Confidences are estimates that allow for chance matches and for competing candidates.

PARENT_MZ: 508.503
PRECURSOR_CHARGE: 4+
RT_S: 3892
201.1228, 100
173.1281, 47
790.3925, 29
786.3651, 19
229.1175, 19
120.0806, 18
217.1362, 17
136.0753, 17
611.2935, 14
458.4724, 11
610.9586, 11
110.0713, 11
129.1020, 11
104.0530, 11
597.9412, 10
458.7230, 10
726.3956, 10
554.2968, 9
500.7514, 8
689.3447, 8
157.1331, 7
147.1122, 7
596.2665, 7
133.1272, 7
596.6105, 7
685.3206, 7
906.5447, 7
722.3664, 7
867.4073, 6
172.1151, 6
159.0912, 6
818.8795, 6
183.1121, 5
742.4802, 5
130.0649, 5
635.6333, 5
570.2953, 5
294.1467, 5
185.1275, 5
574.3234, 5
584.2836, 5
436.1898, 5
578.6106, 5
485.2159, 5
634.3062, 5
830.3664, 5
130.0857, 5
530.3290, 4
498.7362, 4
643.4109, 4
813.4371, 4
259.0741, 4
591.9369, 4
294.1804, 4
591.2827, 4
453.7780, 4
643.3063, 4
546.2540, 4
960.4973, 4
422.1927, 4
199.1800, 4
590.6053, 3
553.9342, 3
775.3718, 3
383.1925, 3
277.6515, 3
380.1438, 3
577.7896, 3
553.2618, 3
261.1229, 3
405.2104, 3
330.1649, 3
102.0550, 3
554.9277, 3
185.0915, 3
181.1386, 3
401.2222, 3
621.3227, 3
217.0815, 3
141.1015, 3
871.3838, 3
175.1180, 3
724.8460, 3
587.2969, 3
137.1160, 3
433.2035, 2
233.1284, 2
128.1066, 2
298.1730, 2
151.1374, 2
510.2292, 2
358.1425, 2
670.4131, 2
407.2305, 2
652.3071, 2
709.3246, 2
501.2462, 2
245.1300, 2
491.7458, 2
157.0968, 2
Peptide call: SLPPSTYMGHFMKPYFK (confidence 99%)
Modified residues: none
Chemical formula: C97H139N21O23S2
Taxon: Homo sapiens
Peak assignments: imm(M) 104.05, imm(H) 110.07, imm(F) 120.08, y1-H2O 129.10, y1-NH3 130.09, imm(Y) 136.08, y1 147.11, internal PS-CO 157.10, a2 173.13, b2-H2O 183.11, internal PS 185.09, b2 201.12, internal PY-CO 233.13, internal PY 261.12, y4++ 277.65, y2 294.18, b3 298.17, internal PPST 383.19, y15++++ 458.47, y15++++ isotope 458.72, y13+++ 546.25, y4 554.30, y9++ 577.79, y14+++ 578.61, y15+++ 610.96, y15+++ isotope 611.29, y10++ 643.31, y11++ 724.85, y12++ 775.37, y6 813.44, y13++ 818.88, y14++ 867.41, y7 960.50

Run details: The sample comes from Homo sapiens. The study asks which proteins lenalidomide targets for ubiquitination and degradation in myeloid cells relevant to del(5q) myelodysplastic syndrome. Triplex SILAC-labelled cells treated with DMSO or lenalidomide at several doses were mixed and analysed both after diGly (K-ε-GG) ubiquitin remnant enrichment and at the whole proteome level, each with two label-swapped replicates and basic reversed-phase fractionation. Experimental condition: extract: whole proteome; method: triplex SILAC (light/medium/heavy), basic reversed-phase fractionation, Q Exactive; silac mix: light lenalidomide 1 uM, medium lenalidomide 10 uM, heavy DMSO; fraction: 06. Digestion protease: trypsin. These are HCD spectra.